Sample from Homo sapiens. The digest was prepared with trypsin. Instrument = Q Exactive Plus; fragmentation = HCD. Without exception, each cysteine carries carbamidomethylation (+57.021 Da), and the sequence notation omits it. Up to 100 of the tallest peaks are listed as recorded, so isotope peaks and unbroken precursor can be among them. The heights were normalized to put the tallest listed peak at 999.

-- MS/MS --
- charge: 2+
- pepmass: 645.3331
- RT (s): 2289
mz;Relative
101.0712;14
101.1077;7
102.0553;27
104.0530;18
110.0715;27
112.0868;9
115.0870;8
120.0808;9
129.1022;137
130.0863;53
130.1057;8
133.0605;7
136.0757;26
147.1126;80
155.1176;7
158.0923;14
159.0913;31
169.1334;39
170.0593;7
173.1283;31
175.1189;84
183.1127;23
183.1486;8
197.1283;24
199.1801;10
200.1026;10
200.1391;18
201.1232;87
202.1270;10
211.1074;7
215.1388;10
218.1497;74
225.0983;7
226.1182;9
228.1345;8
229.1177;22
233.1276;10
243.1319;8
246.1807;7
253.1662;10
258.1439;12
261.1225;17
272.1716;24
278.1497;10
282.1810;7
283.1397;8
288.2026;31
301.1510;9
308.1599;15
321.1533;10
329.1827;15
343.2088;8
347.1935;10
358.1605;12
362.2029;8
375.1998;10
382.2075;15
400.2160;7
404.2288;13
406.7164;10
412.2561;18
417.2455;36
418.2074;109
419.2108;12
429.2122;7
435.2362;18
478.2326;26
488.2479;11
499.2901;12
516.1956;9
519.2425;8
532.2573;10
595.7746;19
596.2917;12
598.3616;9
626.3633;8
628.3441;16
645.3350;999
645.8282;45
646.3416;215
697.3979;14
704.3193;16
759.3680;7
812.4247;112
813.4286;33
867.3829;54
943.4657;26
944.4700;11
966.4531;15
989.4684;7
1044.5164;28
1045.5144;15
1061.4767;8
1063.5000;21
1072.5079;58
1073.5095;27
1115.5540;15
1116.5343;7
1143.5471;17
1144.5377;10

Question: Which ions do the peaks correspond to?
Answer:
m/z 147.1126: y1 +K
m/z 218.1497: y2 +A
m/z 347.1935: y3 +E
m/z 478.2326: y4 +M
m/z 626.3633: b5
m/z 697.3979: b6 +A
m/z 812.4247: b7 +D
m/z 406.7164: b7²⁺
m/z 943.4657: b8 +M
m/z 1072.5079: b9 +E
m/z 1143.5471: b10 +A
m/z 129.1022: y1-H2O
m/z 130.0863: y1-NH3
m/z 200.1391: y2-H2O
m/z 201.1232: y2-NH3
m/z 329.1827: y3-H2O
m/z 759.3680: y7-H2O
m/z 253.1662: b2-NH3
m/z 382.2075: b3-NH3
m/z 1044.5164: a9
m/z 1115.5540: a10
m/z 101.1077: K immonium
m/z 102.0553: E immonium
m/z 104.0530: M immonium
m/z 112.0868: R-NH3 immonium
m/z 130.1057: y1-H2O 13C
m/z 202.1270: y2-NH3 13C
m/z 813.4286: b7 13C
m/z 944.4700: b8 13C
m/z 1045.5144: a9 13C
m/z 1073.5095: b9 13C

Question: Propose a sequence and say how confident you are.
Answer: LRENLADMEAK
P(correct): 99%
Runners-up: -

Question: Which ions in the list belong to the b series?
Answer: b5, b6, b7, b8, b9 and b10.